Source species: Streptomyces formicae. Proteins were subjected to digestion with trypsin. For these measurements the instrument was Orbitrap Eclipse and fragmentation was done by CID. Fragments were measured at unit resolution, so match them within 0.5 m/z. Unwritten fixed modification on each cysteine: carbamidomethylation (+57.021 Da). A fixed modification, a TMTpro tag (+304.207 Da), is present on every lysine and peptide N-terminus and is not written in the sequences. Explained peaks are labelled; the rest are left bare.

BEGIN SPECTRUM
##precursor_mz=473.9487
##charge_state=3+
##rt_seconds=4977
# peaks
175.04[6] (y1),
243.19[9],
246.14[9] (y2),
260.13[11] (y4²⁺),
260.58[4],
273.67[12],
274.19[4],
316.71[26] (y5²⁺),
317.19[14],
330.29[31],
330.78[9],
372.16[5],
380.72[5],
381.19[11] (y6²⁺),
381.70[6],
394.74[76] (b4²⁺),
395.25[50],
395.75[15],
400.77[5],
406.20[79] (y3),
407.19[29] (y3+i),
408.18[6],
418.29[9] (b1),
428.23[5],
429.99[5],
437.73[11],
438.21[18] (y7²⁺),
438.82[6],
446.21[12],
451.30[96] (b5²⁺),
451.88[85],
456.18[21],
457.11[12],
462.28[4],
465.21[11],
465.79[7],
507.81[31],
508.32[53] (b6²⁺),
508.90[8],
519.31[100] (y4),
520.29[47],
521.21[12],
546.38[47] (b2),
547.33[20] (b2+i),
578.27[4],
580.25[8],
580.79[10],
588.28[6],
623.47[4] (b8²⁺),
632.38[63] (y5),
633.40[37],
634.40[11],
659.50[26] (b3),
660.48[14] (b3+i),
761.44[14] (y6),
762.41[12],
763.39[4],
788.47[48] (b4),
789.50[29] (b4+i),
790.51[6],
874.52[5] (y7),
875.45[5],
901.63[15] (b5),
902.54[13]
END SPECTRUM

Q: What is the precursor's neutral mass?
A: By the relation M = (m/z − 1.00728) × 3, M is 1418.824 Da.

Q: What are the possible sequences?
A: LQLELICAR (very strong)